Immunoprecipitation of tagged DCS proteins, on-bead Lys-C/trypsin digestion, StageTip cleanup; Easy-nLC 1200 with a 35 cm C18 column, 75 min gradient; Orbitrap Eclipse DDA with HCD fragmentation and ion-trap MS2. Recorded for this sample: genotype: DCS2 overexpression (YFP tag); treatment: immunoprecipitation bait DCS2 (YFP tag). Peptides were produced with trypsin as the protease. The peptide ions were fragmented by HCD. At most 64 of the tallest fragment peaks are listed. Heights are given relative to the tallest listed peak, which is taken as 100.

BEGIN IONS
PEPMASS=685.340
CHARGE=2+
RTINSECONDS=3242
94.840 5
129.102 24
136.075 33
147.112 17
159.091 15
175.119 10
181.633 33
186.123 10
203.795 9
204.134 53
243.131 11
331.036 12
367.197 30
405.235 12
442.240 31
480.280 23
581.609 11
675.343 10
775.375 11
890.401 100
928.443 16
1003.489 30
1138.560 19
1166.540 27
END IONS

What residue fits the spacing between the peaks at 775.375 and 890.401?
Spacing 115.026 -> aspartate (D), residue mass 115.027.

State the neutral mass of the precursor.
Computed: 1368.665 Da. Method: (m/z − 1.00728) × 2.

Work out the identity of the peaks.
y1 +K = 147.112; y2 +G = 204.134; y3 +Y = 367.197; y4 +I = 480.280; y8 = 928.443; b4 = 442.240; b7 +GFE = 775.375; b8 +D = 890.401; b9 +I = 1003.489; b10 +Y = 1166.540; y1-H2O = 129.102; y2-H2O = 186.123; a10 = 1138.560; immonium Y = 136.075

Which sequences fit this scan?
- RVADGFEDIYGK (confidence 99%)

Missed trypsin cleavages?
n = 1; after R1.

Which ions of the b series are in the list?
b4, b7, b8, b9 and b10.

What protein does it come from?
DUF6737 domain-containing protein (C24_LOCUS16941, A0A5S9XPA5), residues 150 to 161 (not unique: other genes encoding it, 2).

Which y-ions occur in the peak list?
y1, y2, y3, y4 and y8.